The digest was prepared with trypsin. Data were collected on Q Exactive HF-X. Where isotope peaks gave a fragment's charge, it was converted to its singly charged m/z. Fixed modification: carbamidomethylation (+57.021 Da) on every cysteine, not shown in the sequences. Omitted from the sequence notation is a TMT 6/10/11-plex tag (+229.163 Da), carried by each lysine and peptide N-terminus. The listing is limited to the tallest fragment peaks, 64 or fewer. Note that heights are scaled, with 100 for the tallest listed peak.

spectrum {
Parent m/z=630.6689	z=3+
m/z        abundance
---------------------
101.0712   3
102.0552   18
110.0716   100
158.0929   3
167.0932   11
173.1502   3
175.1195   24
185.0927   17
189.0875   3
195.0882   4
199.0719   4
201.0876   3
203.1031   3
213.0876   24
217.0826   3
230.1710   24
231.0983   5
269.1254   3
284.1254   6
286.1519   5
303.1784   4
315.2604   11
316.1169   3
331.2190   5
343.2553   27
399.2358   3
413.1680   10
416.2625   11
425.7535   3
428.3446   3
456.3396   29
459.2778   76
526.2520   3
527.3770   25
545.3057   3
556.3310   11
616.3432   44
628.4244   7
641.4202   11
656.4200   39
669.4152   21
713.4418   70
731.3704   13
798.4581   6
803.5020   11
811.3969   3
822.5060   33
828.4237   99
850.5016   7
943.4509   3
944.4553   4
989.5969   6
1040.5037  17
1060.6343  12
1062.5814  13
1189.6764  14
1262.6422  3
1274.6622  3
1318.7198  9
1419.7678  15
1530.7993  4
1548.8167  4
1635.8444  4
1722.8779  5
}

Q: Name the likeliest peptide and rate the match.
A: LLAEGHPDPDAELQR
How sure: secure, 99%

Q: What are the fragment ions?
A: 175.1195 = y1, 303.1784 = y2, 416.2625 = y3, 545.3057 = y4, 616.3432 = y5, 731.3704 = y6, 828.4237 = y7, 943.4509 = y8, 1040.5037 = y9, 343.2553 = b1, 456.3396 = b2, 527.3770 = b3, 656.4200 = b4, 713.4418 = b5, 850.5016 = b6, 425.7535 = b6++, 1062.5814 = b8, 1274.6622 = b10, 158.0929 = y1-NH3, 286.1519 = y2-NH3, 399.2358 = y3-NH3, 811.3969 = y7-NH3, 315.2604 = a1, 428.3446 = a2, 628.4244 = a4, 822.5060 = a6, 167.0932 = internal GH-CO, 185.0927 = internal PD-CO, 195.0882 = internal GH, 201.0876 = internal AE, 213.0876 = internal PD, 284.1254 = internal PDA, 316.1169 = internal DAE, 413.1680 = internal PDAE, 526.2520 = internal PDAEL, 101.0712 = imm Q, 102.0552 = imm E, 110.0716 = imm H, 230.1710 = whole tag

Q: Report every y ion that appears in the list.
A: y1, y2, y3, y4, y5, y6, y7, y8 and y9.